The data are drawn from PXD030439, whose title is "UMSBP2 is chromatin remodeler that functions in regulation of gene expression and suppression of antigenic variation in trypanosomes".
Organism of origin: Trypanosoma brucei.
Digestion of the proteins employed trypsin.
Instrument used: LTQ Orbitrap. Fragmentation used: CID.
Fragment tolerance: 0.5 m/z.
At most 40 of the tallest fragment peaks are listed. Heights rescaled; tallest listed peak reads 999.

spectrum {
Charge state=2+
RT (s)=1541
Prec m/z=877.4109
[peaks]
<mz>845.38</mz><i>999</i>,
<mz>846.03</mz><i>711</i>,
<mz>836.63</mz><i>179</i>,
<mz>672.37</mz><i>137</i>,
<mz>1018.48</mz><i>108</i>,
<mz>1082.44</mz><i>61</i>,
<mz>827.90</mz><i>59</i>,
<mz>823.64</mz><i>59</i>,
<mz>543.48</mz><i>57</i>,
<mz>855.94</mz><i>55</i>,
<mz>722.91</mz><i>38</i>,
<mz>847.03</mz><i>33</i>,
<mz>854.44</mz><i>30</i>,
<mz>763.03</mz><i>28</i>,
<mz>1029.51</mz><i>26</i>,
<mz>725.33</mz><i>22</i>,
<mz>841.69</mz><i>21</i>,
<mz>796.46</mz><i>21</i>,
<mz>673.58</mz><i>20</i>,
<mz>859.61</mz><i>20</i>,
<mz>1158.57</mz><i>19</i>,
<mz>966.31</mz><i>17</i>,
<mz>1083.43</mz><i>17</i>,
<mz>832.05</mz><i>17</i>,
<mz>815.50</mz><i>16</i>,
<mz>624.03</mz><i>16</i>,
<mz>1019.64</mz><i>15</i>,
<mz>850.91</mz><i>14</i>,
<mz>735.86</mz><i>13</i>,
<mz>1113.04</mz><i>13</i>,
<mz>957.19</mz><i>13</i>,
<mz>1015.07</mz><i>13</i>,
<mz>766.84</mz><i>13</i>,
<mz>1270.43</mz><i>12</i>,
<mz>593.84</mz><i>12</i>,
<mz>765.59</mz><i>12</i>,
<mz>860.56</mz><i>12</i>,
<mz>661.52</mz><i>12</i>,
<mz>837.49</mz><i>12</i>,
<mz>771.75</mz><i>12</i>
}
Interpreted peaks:
y5	543.48
y6 +E	672.37
y9 +ELD	1029.51
b5	725.33
b6 +E	854.44
b8 +LD	1082.44
b8 13C	1083.43
Peptide candidates:
1. YM(+15.99)REEELDEIGTPR (prob. 0.90)
Precursor error: +4.8 ppm; Intensity explained: 12%; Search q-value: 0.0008; Source protein: Uncharacterized protein (Tb10.61.0540, Q387T8); Residues: 247-260; Measured neutral mass: 1752.807 Da